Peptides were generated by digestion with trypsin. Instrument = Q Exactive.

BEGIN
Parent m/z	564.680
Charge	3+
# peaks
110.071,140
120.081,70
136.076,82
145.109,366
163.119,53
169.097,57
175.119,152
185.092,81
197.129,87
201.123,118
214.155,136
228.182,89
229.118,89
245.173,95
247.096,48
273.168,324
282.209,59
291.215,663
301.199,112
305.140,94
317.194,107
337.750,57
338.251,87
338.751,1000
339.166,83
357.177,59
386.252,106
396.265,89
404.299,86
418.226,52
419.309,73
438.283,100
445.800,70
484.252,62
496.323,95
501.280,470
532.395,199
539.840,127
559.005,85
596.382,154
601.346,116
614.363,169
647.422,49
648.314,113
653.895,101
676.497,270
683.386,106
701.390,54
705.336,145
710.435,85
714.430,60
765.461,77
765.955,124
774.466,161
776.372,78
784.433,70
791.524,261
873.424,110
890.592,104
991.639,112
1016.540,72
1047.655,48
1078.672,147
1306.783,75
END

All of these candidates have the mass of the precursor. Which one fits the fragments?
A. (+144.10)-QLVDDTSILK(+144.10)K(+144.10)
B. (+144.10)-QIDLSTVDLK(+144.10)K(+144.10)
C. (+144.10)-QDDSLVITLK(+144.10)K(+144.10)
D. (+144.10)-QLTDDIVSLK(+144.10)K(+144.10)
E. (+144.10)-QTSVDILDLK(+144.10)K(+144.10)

B - (+144.10)-QIDLSTVDLK(+144.10)K(+144.10).

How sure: near certain
Assigned peaks: 145.109 = whole tag, 201.123 = internal LS, 229.118 = internal ID, 245.173 = a1, 273.168 = b1, 282.209 = y2++, 291.215 = y1, 338.751 = y3++, 386.252 = b2, 396.265 = y4++, 445.800 = y5++, 484.252 = b3-NH3, 496.323 = y6++, 501.280 = b3, 539.840 = y7++, 559.005 = precursor-NH3+++, 596.382 = y8++, 614.363 = b4, 653.895 = y9++, 676.497 = y3, 683.386 = b5-H2O, 701.390 = b5, 710.435 = y10++, 784.433 = b6-H2O, 791.524 = y4, 890.592 = y5, 991.639 = y6, 1016.540 = b8, 1078.672 = y7, 1306.783 = y9